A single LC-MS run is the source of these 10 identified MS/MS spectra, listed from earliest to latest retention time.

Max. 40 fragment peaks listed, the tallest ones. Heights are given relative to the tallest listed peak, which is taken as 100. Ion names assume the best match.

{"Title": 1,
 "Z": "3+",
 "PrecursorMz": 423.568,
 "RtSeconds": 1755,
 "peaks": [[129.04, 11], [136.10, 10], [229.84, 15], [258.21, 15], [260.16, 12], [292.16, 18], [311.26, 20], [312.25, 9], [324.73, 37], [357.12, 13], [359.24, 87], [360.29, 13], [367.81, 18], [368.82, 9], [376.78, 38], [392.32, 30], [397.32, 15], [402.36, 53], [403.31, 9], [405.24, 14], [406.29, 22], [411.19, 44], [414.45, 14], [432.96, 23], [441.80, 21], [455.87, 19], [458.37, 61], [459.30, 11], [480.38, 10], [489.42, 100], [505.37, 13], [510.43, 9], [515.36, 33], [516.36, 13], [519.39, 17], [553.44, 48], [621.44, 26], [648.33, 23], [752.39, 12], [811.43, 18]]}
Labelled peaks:
260.16	y(2)+ +IK
359.24	y(3)+ +V
458.37	y(4)+ +V
621.44	y(5)+ +Y
311.26	y(5)++
489.42	y(9)++
553.44	y(10)++ +K
292.16	b(2)+ +YK
648.33	b(6)+
324.73	b(6)++
811.43	b(7)+ +Y
406.29	b(7)++
455.87	b(8)++ +V
505.37	b(9)++ +V
258.21	b(5)-H2O++
229.84	y(4)++ or b(4)-H2O++
397.32	y(7)++ or b(7)-H2O++
136.10	Y immonium
360.29	y(3)+ 13C
Candidates, best first:
1. YKPSGDYVVIK - 0.99
Elemental formula: C60H93N13O17
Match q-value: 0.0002

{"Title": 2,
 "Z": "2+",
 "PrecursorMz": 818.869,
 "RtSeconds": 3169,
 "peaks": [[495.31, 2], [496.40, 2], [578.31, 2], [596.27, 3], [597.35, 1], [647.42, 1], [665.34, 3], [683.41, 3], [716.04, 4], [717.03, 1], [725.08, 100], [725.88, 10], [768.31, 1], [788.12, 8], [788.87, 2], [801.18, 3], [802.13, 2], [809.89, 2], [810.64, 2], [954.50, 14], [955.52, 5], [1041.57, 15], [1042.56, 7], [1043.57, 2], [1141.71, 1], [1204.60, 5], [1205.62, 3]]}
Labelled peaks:
954.50	y(8)+
1041.57	y(9)+ +S
1204.60	y(10)+ +Y
725.08	y(12)++ +PF
596.27	b(5)+
683.41	b(6)+ +S
716.04	y(12)-H2O++
578.31	b(5)-H2O+
665.34	b(6)-H2O+
597.35	b(5)+ 13C
955.52	y(8)+ 13C
1042.56	y(9)+ 13C
1205.62	y(10)+ 13C
Candidates, best first:
1. TSPFYSPETMSSFR - 0.90
Elemental formula: C73H105N17O24S
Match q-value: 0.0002

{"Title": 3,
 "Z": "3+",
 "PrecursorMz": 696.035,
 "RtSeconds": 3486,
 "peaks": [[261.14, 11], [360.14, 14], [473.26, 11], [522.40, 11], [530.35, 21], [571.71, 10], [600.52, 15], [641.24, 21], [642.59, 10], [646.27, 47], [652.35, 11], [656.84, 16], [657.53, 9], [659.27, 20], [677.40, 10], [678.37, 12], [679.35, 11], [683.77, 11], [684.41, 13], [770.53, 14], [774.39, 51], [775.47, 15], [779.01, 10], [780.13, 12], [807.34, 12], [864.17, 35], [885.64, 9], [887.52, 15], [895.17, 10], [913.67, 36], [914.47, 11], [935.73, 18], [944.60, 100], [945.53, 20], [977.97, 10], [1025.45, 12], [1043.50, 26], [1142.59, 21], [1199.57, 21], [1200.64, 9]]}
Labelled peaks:
261.14	y(2)+ +NK
360.14	y(3)+ +V
473.26	y(4)+ +I
530.35	y(5)+ +G
659.27	y(6)+ +E
774.39	y(7)+ +D
887.52	y(8)+ +I
780.13	y(15)++
895.17	y(17)++ +TE
770.53	b(7)+
885.64	b(8)+ +D
1142.59	b(11)+ +TGV
571.71	b(11)++
1199.57	b(12)+ +G
600.52	b(12)++
656.84	b(13)++ +I
779.01	b(15)++ +DE
807.34	b(16)++ +G
864.17	b(17)++ +I
913.67	b(18)++ +V
522.40	y(10)++ or b(10)++
641.24	b(6)+ or y(6)-H2O+
944.60	y(9)+ or y(18)++
1025.45	b(10)-H2O+ or y(10)-H2O+
1043.50	b(10)+ or y(10)+
775.47	y(7)+ 13C
1200.64	b(12)+ 13C
Candidates, best first:
1. VVVTEIEDTGVGIDEGIVNK - 0.99
Elemental formula: C90H152N22O34
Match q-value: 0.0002

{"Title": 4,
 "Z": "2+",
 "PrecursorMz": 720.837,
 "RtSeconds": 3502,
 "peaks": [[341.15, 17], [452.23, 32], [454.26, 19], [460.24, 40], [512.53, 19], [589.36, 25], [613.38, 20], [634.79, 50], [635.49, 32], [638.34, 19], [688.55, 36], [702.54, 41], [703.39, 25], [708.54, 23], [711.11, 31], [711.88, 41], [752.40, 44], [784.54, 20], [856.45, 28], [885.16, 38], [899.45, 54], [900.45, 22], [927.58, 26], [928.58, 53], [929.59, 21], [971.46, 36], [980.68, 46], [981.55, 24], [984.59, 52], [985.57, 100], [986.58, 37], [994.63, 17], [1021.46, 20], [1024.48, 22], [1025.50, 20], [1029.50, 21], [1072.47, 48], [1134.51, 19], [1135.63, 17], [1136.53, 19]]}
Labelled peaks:
452.23	y(4)+
638.34	y(6)+ +SV
856.45	y(8)+ +AM[Oxidation]
985.57	y(9)+ +E
1072.47	y(10)+ +S
1136.53	b(11)+
971.46	b(10)-H2O+
341.15	a(4)+
711.88	p-H2O++
986.58	y(9)+ 13C
Candidates, best first:
1. [Gln->pyro-Glu]-QSAVSEAM[Oxidation]SVFTGK - 0.90
Elemental formula: C61H97N15O23S
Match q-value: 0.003

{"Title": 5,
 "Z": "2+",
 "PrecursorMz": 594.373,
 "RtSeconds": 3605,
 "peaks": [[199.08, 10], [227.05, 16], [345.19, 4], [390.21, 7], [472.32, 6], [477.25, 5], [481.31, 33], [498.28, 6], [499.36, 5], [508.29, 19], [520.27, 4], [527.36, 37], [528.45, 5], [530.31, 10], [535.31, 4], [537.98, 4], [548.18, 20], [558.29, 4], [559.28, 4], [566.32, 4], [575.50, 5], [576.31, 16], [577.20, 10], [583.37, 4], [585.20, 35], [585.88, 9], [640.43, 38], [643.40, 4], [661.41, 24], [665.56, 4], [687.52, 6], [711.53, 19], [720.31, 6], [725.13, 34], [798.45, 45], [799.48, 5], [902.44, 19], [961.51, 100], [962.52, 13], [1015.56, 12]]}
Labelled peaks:
527.36	y(5)+
640.43	y(6)+ +I
711.53	y(7)+ +A
798.45	y(8)+ +S
961.51	y(9)+ +Y
481.31	y(9)++
537.98	y(10)++ +L
227.05	b(2)+ +LL
390.21	b(3)+ +Y
477.25	b(4)+ +S
548.18	b(5)+ +A
661.41	b(6)+ +I
472.32	y(9)-H2O++
530.31	b(5)-H2O+
643.40	b(6)-H2O+
199.08	a(2)+
520.27	a(5)+
585.20	p-H2O++
528.45	y(5)+ 13C
799.48	y(8)+ 13C
962.52	y(9)+ 13C
Candidates, best first:
1. LLYSAIPLGLK - 0.99
Elemental formula: C58H98N12O14
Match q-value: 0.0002

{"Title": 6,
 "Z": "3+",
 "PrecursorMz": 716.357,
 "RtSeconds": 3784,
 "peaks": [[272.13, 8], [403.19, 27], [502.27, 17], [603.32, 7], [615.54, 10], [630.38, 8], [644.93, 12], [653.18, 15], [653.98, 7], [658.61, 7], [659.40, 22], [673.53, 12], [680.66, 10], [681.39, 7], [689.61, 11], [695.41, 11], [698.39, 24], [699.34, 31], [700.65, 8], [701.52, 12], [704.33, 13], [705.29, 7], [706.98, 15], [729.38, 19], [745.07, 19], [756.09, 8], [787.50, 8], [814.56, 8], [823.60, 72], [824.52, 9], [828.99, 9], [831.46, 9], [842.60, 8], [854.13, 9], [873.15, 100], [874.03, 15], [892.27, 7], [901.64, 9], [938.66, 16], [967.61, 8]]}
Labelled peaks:
272.13	y(2)+ +PR
403.19	y(3)+ +M
502.27	y(4)+ +V
729.38	y(6)+ +NL
842.60	y(7)+ +I
745.07	y(12)++
659.40	b(6)+
787.50	b(7)+ +Q
653.18	b(11)++
823.60	b(14)++ +INL
873.15	b(15)++ +V
938.66	b(16)++ +M
814.56	b(14)-H2O++
Candidates, best first:
1. AVDM[Oxidation]LLQM[Oxidation]DQQINLVMPR - 0.90
Elemental formula: C90H155N25O29S3
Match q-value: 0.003

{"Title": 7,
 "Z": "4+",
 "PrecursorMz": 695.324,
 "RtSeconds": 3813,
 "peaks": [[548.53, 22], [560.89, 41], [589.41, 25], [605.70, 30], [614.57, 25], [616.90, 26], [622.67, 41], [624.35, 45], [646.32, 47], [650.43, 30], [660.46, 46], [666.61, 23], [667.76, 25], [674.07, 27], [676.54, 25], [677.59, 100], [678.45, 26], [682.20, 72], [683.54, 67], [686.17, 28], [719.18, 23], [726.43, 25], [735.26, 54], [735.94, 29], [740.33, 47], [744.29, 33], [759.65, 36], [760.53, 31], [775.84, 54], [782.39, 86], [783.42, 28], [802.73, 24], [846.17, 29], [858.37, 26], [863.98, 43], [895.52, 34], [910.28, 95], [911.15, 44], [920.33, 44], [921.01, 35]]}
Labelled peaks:
624.35	y(4)+
782.39	y(6)+ +SA
895.52	y(7)+ +L
740.33	y(13)++
775.84	y(14)++ +A
650.43	b(12)++
744.29	b(14)++ +TS
783.42	y(6)+ 13C
Candidates, best first:
1. MSTYMLAEETAATSGNPQLSAWQYK - 0.90
Elemental formula: C121H184N30O41S2
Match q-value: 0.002

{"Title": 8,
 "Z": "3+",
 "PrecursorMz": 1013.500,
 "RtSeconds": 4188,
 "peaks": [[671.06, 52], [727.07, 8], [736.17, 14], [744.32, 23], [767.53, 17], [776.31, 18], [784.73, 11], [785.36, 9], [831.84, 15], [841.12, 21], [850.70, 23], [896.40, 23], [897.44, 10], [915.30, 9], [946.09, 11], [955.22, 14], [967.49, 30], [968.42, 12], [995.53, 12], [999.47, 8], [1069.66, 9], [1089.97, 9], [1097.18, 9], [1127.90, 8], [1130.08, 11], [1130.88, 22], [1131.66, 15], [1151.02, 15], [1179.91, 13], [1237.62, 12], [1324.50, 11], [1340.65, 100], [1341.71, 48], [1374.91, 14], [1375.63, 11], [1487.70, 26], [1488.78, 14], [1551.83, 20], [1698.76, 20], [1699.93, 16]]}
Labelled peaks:
896.40	y(8)+
967.49	y(9)+ +A
1340.65	y(12)+ +PIY
671.06	y(12)++
1487.70	y(13)+ +F
744.32	y(13)++
1127.90	y(20)++
727.07	b(13)++
1551.83	b(14)+ +V
776.31	b(14)++
1698.76	b(15)+ +F
955.22	b(17)++ +PI
1179.91	b(21)++
1374.91	b(24)++ +DFQ
841.12	b(15)-H2O++
946.09	b(17)-H2O++
767.53	b(14)-H2O++ or b(7)-H2O+
897.44	y(8)+ 13C
968.42	y(9)+ 13C
1341.71	y(12)+ 13C
1488.78	y(13)+ 13C
1699.93	b(15)+ 13C
Candidates, best first:
1. KELITTVNDSGMYVFPIYANTDFQSGK - 0.90
Elemental formula: C137H208N32O44S
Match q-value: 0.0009

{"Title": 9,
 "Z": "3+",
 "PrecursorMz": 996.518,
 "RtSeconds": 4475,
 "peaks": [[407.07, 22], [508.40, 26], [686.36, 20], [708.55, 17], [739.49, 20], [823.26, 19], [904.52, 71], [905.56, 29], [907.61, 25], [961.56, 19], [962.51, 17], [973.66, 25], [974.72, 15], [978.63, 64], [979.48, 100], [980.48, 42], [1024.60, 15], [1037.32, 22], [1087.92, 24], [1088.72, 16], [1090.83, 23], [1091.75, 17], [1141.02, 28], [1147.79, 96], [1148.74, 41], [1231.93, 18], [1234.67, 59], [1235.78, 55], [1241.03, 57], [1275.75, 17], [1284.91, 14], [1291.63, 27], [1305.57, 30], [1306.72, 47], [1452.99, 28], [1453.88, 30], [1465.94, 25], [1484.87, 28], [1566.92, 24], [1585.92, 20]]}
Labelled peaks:
407.07	y(3)+ +PYK
508.40	y(4)+ +T
708.55	y(6)+ +TV
904.52	y(8)+ +PV
1090.83	y(10)+ +VS
1234.67	y(12)+ +SG
1305.57	y(13)+ +A
1452.99	y(14)+ +F
1141.02	b(22)++
1241.03	b(24)++ +TV
973.66	y(9)-H2O+
1284.91	y(24)-H2O++
979.48	b(9)-H2O+
1231.93	b(24)-H2O++
1147.79	y(11)+ or y(22)++
1291.63	b(12)-H2O+ or b(25)++
905.56	y(8)+ 13C
974.72	y(9)-H2O+ 13C
980.48	b(9)-H2O+ 13C
1091.75	y(10)+ 13C
1235.78	y(12)+ 13C
1453.88	y(14)+ 13C
Candidates, best first:
1. VNTSYEFGVPQSILFASGVSPVTVTPYK - 0.90
Elemental formula: C139H211N31O42
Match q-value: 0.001

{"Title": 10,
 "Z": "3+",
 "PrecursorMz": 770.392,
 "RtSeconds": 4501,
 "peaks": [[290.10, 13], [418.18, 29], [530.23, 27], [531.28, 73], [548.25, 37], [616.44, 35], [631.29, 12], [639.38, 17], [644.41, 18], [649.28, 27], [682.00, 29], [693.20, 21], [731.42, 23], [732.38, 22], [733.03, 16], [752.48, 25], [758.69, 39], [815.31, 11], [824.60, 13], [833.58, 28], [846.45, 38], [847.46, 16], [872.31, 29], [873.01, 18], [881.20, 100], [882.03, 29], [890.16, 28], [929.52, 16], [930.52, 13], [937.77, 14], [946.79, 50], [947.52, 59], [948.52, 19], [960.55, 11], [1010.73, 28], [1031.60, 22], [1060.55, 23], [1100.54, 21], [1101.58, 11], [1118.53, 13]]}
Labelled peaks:
290.10	y(2)+ +DR
418.18	y(3)+ +Q
531.28	y(4)+ +L
644.41	y(5)+ +L
731.42	y(6)+ +S
846.45	y(7)+ +D
947.52	y(8)+ +T
1060.55	y(9)+ +L
548.25	b(5)+
649.28	b(6)+ +T
960.55	b(9)+ +PTL
1031.60	b(10)+ +A
1118.53	b(11)+ +S
682.00	b(13)++ +ML
833.58	b(16)++ +TDS
890.16	b(17)++ +L
946.79	b(18)++ +L
1010.73	b(19)++ +Q
929.52	y(8)-H2O+
530.23	b(5)-H2O+
1100.54	b(11)-H2O+
616.44	b(12)-H2O++
824.60	b(16)-H2O++
881.20	b(17)-H2O++ or y(16)++
948.52	y(8)+ 13C
1101.58	b(11)-H2O+ 13C
Candidates, best first:
1. LTM[Oxidation]SVTPTLASMLTDSLLQDR - 0.99
Elemental formula: C97H169N25O35S2
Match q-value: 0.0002

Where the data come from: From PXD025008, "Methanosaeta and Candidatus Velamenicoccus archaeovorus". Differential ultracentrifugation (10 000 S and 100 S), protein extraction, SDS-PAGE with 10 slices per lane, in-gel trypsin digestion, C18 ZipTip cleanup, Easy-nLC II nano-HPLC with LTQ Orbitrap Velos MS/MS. Sample details: run type: fraction series; organism: Methanosaeta and Candidatus Velamenicoccus archaeovorus (enrichment culture); material: cells; medium: methanogenic medium with limonene as carbon source; extract: 10 000 S pellet (10kS cells); fraction: gel slice 01. Proteins were digested with trypsin. The mass spectrometer used was LTQ Orbitrap Velos, with CID as the fragmentation method. Fragments were measured at unit resolution, so match them within 0.5 m/z.